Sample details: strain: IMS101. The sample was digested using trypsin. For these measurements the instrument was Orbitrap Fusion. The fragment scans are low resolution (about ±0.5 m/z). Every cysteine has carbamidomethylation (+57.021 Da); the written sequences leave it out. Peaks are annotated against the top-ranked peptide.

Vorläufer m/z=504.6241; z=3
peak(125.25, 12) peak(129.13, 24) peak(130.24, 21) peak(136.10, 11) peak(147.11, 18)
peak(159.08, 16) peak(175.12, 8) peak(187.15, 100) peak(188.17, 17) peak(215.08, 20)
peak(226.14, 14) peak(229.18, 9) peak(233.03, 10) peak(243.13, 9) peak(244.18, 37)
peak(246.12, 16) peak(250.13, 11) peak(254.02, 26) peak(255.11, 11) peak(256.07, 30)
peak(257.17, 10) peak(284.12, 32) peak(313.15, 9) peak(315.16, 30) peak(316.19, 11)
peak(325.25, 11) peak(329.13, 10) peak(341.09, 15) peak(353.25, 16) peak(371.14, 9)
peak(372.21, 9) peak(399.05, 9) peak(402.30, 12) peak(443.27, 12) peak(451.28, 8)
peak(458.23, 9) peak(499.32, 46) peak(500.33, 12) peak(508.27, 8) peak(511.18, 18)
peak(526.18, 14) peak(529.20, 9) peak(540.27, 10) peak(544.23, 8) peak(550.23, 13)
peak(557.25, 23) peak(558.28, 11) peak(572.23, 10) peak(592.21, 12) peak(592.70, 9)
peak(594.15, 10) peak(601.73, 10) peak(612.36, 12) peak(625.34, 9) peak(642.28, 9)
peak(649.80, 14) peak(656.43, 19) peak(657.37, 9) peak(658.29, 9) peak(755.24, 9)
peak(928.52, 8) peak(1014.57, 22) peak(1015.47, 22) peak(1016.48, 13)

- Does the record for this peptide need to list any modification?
  No, nothing to report.

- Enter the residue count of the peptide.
  Residue count: 14.

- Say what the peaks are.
  147.11: y1
159.08: W immonium
187.15: a2
215.08: b2
284.12: a3
315.16: y3
443.27: y4
508.27: y10++
540.27: y5-NH3
557.25: y5 or a5
642.28: b6
649.80: y12++
656.43: y6
657.37: y6 M+1
1014.57: y10

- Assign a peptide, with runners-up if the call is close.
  {"TLPWSGTLVNKPAK": "high"}

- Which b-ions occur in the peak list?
  b2 and b6.

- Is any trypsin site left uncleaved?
  It has none.

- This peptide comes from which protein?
  Heavy-metal chelation domain-containing protein (Tery_4584, Q10W14), residues 52 to 65.

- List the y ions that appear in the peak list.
  y1, y3, y4, y6, y10 and y12.